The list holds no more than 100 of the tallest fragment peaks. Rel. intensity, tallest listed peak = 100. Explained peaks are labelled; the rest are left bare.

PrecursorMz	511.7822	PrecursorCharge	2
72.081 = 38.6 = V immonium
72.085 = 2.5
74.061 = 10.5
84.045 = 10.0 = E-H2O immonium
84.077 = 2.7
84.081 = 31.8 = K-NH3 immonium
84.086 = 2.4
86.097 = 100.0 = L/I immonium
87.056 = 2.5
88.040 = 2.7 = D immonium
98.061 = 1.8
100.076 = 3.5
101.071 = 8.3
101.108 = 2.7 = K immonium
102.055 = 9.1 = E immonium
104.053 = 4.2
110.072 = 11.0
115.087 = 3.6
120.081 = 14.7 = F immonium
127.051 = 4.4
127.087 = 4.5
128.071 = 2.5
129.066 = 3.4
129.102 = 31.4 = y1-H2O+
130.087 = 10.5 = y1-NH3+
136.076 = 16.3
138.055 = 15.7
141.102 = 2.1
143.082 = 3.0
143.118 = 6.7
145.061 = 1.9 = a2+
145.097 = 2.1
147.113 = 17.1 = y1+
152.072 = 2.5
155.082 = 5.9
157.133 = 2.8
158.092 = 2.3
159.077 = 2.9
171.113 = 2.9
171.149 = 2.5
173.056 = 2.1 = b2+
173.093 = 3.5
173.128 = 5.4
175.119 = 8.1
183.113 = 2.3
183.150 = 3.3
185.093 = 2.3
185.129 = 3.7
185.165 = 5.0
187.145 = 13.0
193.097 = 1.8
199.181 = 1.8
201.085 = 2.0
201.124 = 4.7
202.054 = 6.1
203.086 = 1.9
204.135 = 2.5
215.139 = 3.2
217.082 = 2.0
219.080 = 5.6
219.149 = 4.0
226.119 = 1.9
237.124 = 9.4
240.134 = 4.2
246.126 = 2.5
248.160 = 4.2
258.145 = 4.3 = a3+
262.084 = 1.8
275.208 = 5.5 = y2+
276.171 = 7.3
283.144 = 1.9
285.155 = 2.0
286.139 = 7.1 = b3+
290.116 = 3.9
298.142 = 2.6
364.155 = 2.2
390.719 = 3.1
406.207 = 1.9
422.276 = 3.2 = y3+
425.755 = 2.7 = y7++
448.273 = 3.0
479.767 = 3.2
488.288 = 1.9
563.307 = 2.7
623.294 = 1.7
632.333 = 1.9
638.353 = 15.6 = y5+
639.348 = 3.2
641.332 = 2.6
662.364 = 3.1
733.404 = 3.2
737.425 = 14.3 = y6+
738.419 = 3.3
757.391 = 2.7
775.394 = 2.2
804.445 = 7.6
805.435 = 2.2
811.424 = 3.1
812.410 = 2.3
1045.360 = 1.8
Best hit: GDIVSEFKK (0.98)
Modifications: none | Precursor error: +5.3 ppm | Matched intensity: 51% | Precursor neutral mass: 1021.550 Da

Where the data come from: Species listed for the study: Anaerostipes caccae and Pseudoramibacter alactolyticus. The proteins had been digested by trypsin. MS instrument: Q Exactive | fragmentation: HCD.